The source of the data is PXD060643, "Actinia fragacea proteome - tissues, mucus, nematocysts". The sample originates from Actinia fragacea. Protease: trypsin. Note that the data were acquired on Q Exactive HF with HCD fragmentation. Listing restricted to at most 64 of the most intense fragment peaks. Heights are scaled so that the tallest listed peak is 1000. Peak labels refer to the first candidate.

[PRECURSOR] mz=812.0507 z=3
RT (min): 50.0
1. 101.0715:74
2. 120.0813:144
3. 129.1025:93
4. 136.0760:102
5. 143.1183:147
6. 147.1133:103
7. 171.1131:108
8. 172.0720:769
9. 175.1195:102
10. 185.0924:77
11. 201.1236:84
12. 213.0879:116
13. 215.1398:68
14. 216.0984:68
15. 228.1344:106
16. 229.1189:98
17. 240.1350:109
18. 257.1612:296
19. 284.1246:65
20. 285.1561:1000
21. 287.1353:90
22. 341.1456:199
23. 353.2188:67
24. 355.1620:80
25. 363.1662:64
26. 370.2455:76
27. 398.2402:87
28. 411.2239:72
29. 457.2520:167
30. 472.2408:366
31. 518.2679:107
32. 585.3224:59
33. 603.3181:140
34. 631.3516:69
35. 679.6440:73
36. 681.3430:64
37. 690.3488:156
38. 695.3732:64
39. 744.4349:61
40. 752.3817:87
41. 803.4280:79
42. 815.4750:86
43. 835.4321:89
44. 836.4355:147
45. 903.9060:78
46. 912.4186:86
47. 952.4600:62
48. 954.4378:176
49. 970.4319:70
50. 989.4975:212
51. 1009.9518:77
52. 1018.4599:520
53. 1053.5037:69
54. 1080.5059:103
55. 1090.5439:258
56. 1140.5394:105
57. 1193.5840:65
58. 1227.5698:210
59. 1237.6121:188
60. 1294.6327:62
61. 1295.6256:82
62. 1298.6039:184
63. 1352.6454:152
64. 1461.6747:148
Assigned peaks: 175.1195 y1 +R, 457.2520 y4 +GPQ, 681.3430 y6 +SH, 752.3817 y7 +A, 954.4378 y9 +SD, 1053.5037 y10 +V, 1140.5394 y11 +S, 1227.5698 y12 +S, 1298.6039 y13 +A, 1461.6747 y14 +Y, 970.4319 y18^2, 172.0720 b2 +GN, 285.1561 b3 +L, 398.2402 b4 +I, 903.9060 y17-18^2, 1009.9518 y19-18^2, 257.1612 a3, 370.2455 a4, 185.0924 internal-PD-28, 213.0879 internal-PD, 228.1344 internal-NL, 101.0715 Imm-Q, 120.0813 Imm-F, 136.0760 Imm-Y
Peptide: GNLIPDESFYASSVSDASHGPQR 0.99
Molecular formula: C104H156N30O38
Monoisotopic mass: 2433.1197 Da
Mass error: +4.3 ppm
Cleavages seen: 14 of 22
Protein: Coadhesin-like (LOC116307563, A0A6P8J2A1)
Position in protein: 46-68
Neutral mass: 2433.130 Da
Order not fixed by the main ion series: G1-N2, D6-F9, S15-D16, S18-H19, G20-Q22
Another precursor seems to contribute: VASGAFTGEISPEMVK (2+, m/z 811.91): 147.1133 y1, 171.1131 b2, 603.3181 y5, 690.3488 y6, 803.4280 y7, 989.4975 y9, 1090.5439 y10, 1237.6121 y11